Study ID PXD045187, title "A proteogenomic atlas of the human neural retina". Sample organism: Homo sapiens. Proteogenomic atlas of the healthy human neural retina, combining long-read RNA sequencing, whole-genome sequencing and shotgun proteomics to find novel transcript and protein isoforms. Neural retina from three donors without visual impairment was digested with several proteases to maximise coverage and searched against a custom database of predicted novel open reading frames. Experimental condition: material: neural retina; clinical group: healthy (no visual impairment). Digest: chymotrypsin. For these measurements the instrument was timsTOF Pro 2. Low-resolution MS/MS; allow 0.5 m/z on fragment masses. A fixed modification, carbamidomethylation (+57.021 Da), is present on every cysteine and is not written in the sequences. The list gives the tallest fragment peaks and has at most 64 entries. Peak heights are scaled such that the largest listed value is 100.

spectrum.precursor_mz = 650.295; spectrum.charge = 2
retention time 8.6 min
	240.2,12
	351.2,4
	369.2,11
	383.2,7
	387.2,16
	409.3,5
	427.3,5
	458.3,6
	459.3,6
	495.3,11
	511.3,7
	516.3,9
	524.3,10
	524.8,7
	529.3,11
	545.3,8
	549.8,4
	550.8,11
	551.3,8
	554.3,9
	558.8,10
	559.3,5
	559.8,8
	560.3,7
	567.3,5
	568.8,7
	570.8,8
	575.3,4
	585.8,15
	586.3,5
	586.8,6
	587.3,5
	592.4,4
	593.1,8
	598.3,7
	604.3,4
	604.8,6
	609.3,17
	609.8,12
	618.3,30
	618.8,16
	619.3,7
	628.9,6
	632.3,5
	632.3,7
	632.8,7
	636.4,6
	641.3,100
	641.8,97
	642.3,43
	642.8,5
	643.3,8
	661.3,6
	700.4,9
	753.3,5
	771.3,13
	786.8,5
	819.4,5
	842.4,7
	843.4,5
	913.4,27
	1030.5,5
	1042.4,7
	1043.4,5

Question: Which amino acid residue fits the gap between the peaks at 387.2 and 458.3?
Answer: Difference 71.1, in line with alanine (A) (residue mass 71.0).

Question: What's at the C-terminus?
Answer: Residue: phenylalanine (F).

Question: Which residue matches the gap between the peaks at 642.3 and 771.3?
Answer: Delta = 129.0; match: glutamate (E) (residue mass 129.0).

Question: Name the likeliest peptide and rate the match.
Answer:
  EKEAAEM(+15.99)GKGSF	confident

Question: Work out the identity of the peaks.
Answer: [(240.2, "b_2-H2O"), (369.2, "b_3-H2O"), (387.2, "b_3"), (458.3, "b_4"), (495.3, "y_5"), (511.3, "b_5-H2O"), (524.3, "b_10++"), (529.3, "b_5"), (585.8, "y_11++"), (641.3, "prec-H2O++"), (642.3, "y_6"), (753.3, "y_7-H2O"), (771.3, "y_7"), (842.4, "y_8"), (913.4, "y_9"), (1030.5, "b_10-NH3"), (1042.4, "y_10"), (1043.4, "y_10 iso1")]

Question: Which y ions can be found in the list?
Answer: y5, y6, y7, y8, y9, y10 and y11.